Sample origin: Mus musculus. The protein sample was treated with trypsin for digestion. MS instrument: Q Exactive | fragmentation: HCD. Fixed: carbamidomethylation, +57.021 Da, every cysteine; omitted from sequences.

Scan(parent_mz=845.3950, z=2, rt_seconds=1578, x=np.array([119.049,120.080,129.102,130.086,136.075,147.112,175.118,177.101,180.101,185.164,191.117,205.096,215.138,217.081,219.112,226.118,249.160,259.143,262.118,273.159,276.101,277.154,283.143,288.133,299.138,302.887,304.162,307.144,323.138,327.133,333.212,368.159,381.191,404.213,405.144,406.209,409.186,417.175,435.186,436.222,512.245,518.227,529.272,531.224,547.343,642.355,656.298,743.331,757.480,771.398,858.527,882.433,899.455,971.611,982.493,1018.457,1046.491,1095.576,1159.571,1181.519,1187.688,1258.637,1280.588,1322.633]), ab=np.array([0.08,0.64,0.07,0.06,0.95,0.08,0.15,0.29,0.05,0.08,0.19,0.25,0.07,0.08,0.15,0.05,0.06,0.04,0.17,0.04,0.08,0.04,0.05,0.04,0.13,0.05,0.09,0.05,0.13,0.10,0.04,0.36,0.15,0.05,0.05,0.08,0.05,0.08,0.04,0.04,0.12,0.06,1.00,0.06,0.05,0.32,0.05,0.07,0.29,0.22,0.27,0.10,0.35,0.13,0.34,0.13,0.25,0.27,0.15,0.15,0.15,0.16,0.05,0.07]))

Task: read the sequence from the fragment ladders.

Precursor (2+) at m/z 845.3950: neutral mass 1688.775 Da.

y series (read from the C-terminus; start 19.018, water plus a proton):
y1 175.118: +156.100 = R
y2 304.162: +129.044 = E
y4 529.272: +225.110 = a gap consistent with P + Q
y5 642.355: +113.083 = L/I
y6 771.398: +129.043 = E
y7 899.455: +128.057 = Q
y8 1046.491: +147.036 = M(+15.99)
y9 1159.571: +113.080 = L/I
y10 1322.633: +163.062 = Y
Spacing between the final y ion and MH+: 367.15 = residues not identified by this step

We read the b series from the N-terminus, starting from a proton (1.007):
b2 205.096: +204.089 = a gap consistent with F + G
b3 368.159: +163.063 = Y
b4 531.224: +163.065 = Y

The steps fix [gap 204.089]YYLM[+15.9949]QEL[gap 225.110]ER, where a mass stands for residues that they leave open. Each L may be isoleucine.

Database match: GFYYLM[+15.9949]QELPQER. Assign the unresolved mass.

GF accounts for the 204.089 gap (calc. 204.090).
PQ accounts for the 225.110 gap (calc. 225.111).
Whole peptide: calculated 1688.787 Da, measured 1688.775.

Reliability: 0.90
Explained peaks: y1 (175.118); y2 (304.162); y4 (529.272); y5 (642.355); y6 (771.398); y7 (899.455); y8 (1046.491); y9 (1159.571); y10 (1322.633); b2 (205.096); b3 (368.159); b4 (531.224); y4-17 (512.245); y7-17 (882.433); y8-64 (982.493); y9-64 (1095.576); y10-64 (1258.637); a2 (177.101); int(PQ) (226.118); int(YL-28) (249.160); int(M[+15.9949]Q) (276.101); int(YL) (277.154); int(YY-28) (299.138); int(YY) (327.133); int(M[+15.9949]QE) (405.144); int(LM[+15.9949]QE) (518.227); imm. F (120.080); imm. Y (136.075)